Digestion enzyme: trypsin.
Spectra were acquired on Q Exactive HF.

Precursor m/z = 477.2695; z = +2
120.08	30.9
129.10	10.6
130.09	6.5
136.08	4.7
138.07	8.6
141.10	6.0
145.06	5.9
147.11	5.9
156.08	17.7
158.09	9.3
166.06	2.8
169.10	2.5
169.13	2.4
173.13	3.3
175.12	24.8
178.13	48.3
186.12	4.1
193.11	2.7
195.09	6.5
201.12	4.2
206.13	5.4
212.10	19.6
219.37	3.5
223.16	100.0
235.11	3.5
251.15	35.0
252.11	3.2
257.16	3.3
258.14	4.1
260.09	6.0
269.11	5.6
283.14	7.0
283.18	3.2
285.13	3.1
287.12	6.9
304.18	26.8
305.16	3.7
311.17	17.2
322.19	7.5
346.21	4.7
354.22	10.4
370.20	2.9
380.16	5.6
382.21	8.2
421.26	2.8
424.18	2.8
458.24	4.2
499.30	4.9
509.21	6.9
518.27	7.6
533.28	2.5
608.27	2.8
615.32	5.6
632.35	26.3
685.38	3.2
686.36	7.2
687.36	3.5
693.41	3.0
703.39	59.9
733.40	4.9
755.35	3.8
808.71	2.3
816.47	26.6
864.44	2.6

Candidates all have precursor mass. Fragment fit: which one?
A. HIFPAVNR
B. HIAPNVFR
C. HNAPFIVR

B, which is HIAPNVFR.

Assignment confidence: very high
Peak identities: 120.08 = imm. F, 141.10 = AP-CO internal, 158.09 = y1-NH3, 169.10 = AP internal, 175.12 = y1, 212.10 = PN internal, 223.16 = a2, 251.15 = b2, 283.14 = APN internal, 304.18 = b3-H2O, 305.16 = y2-NH3, 311.17 = PNV internal, 322.19 = b3, 382.21 = APNV internal, 421.26 = y3, 458.24 = PNVF internal, 518.27 = y4-NH3, 533.28 = b5, 615.32 = b6-NH3, 632.35 = b6, 686.36 = y6-NH3, 703.39 = y6, 816.47 = y7